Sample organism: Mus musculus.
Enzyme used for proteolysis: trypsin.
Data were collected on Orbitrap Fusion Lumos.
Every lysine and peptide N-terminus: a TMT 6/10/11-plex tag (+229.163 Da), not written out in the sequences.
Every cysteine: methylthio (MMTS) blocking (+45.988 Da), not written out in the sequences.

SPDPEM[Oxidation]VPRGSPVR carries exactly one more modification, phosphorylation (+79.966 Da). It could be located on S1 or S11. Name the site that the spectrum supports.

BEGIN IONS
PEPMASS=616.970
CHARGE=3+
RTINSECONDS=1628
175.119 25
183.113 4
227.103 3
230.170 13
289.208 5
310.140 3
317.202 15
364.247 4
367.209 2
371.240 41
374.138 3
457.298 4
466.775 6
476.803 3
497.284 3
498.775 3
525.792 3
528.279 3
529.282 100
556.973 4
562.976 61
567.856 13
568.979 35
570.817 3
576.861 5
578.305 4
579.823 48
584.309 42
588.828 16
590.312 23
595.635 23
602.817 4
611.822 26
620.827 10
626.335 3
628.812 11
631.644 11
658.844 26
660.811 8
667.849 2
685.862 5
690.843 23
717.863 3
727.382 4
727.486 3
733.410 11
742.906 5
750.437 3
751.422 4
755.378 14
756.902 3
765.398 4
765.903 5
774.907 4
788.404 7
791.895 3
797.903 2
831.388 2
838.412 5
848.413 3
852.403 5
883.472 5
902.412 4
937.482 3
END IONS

The peptide is SPDPEM[Oxidation]VPRGS[Phospho]PVR; the site is S11. Ion evidence (b1 at 317.202, b3 at 529.282 and b5 at 755.378) fits S11, not S1.

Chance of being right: 0.99
Matched peaks: 529.28 (b3) | 584.31 (precursor-H3PO4 3+) | 371.24 (y3) | 611.82 (y11-H3PO4 2+) | 175.12 (y1) | 595.64 (precursor-CH4SO 3+) | 690.84 (b11-H3PO4 2+) | 317.20 (b1) | 755.38 (b5) | 230.17 (whole tag) | 628.81 (y11-CH4SO 2+) | 660.81 (y11 2+) | 838.41 (b6-CH4SO) | 289.21 (a1) | 902.41 (b6) | 727.38 (a5) | 750.44 (y7-H3PO4) | 227.10 (int. PE) | 848.41 (y7) | 374.14 (int. PEM[Oxidation]) | 498.78 (y9-H3PO4 2+) | 626.34 (b4) | 497.28 (y5-H3PO4) | 937.48 (b7-CH4SO) | 717.86 (y13-H3PO4 2+) | 310.14 (int. PDP) | 831.39 (y7-NH3)